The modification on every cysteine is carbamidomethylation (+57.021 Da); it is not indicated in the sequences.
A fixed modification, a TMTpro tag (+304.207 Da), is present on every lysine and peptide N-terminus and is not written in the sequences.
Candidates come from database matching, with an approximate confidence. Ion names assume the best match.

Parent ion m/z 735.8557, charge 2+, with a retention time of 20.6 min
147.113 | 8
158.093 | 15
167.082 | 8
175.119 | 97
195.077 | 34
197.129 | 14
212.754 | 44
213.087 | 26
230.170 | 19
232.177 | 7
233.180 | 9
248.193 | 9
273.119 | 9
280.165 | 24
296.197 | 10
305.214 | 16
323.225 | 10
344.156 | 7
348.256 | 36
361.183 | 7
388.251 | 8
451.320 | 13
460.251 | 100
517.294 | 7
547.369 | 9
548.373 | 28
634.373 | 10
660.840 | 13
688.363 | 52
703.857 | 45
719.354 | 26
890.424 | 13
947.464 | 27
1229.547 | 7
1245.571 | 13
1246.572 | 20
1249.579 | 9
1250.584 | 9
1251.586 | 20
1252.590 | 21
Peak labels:
* 158.093 = y1-17
* 175.119 = y1
* 273.119 = y2-17
* 305.214 = tag ion
* 344.156 = y3-17
* 361.183 = y3
* 460.251 = y4
* 517.294 = b2-64
* 688.363 = y6
* 703.857 = parent-64(2+)
* 719.354 = b4-64
* 890.424 = y8
* 947.464 = b6-64
Possible identities: {"M[Oxidation]ESDLDVADR": "secure"}
Modified residues: oxidation on M1 | Elemental formula: C53[13C]7H100N14[15N]2O24S | Calculated monoisotopic mass: 1469.6993 Da | Error: -1.6 ppm | Intensity explained: 49% | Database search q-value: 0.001 | From protein: Synaptosomal-associated protein 47 (Snap47, Q6P6S0) | Residues: 157-166

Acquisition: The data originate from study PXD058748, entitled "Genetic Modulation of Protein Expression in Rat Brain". The sample was obtained from Rattus norvegicus. Experimental condition: material: whole brain. Proteins were subjected to digestion with trypsin. The mass spectrometer used was Orbitrap Fusion, with HCD as the fragmentation method.